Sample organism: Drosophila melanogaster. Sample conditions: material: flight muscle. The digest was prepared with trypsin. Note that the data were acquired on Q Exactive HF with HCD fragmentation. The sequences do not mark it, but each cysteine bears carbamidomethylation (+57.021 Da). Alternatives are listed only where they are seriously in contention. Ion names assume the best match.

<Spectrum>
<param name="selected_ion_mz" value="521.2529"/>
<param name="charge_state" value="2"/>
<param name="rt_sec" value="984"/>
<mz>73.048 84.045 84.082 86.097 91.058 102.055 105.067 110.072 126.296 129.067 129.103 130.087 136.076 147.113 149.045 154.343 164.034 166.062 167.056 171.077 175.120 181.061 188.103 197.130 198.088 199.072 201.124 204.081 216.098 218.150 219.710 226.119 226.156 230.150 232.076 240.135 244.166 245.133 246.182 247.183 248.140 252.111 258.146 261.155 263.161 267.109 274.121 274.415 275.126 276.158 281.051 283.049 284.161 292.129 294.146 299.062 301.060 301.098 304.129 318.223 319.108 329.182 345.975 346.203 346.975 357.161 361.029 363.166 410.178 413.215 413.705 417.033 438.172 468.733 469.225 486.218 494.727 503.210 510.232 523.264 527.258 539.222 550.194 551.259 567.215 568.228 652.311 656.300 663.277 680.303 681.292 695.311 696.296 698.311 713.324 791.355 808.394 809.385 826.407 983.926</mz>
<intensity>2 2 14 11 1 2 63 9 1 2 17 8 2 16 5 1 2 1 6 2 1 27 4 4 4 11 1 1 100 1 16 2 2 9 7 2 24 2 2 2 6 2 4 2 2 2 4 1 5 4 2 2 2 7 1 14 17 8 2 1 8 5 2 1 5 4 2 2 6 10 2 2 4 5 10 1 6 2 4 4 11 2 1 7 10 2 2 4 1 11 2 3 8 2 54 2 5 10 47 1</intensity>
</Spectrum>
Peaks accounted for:
ion	m/z
y1+ +K	147.113
y2+ +E	276.158
y3+ +H	413.215
y4+ +N	527.258
y5+ +E	656.300
y6+ +G	713.324
y6++	357.161
y7+ +L	826.407
y7++	413.705
b2+ +SQ	216.098
b3+ +L	329.182
y1-H2O+	129.103
y1-NH3+	130.087
y2-H2O+	258.146
y4-NH3+	510.232
y6-H2O+	695.311
y6-NH3+	696.296
y7-H2O+	808.394
y7-NH3+	809.385
y8-H2O++	468.733
y8-NH3++	469.225
b2-H2O+	198.088
b2-NH3+	199.072
a2+	188.103
int. NH	252.111
int. HE	267.109
int. GENH	438.172
imm. E-H2O	84.045
imm. K-NH3	84.082
imm. L/I	86.097
imm. E	102.055
imm. H	110.072
Candidate: SQLGENHEK
Estimated confidence: almost certain, 99%
Mods: none
Formula: C42H68N14O17
Precursor error: +2.5 ppm
Intensity explained: 53%
Bonds covered: 7 of 8
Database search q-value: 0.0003
Protein: Protein clueless (clu, A1ZAB5)
Location: 1303-1311
Measured neutral mass: 1040.491 Da